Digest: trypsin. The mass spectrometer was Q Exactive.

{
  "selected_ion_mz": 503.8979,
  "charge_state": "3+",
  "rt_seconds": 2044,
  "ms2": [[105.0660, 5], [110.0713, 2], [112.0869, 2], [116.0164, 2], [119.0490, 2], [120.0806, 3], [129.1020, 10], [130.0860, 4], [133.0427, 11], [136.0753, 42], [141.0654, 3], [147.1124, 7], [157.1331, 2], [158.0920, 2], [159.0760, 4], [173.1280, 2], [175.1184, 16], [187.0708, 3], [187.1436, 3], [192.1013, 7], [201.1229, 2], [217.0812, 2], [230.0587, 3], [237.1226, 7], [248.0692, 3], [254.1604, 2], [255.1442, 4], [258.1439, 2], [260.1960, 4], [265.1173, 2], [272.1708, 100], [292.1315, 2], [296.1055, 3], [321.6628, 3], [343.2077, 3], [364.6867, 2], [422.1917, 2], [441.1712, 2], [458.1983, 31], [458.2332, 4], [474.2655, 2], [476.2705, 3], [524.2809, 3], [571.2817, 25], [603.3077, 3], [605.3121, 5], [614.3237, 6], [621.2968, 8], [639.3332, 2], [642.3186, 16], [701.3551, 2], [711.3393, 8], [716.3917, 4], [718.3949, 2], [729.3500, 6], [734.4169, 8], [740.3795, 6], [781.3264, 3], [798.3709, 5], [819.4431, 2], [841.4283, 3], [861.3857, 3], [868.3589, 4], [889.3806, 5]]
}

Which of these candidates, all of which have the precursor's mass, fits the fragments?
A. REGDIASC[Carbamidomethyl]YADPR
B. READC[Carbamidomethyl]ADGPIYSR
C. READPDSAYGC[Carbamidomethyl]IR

Candidate A: REGDIASC[Carbamidomethyl]YADPR. Compare the matched b and y ions: 12 for A, 1 for B and 1 for C.

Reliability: secure
Fragment annotation: 175.1184: y1, 272.1708: y2, 458.2332: y4, 621.2968: y5, 781.3264: y6, 868.3589: y7, 458.1983: b4, 571.2817: b5, 642.3186: b6, 321.6628: b6^2, 729.3500: b7, 889.3806: b8, 158.0920: y1-17, 254.1604: y2-18, 255.1442: y2-17, 441.1712: b4-17, 711.3393: b7-18, 614.3237: a6, 701.3551: a7, 861.3857: a8, 141.0654: int. AS-18, 159.0760: int. AS, 187.0708: int. EG, 230.0587: int. SC[Carbamidomethyl]-18, 248.0692: int. SC[Carbamidomethyl], 112.0869: Imm-R-17, 133.0427: Imm-C(cam), 136.0753: Imm-Y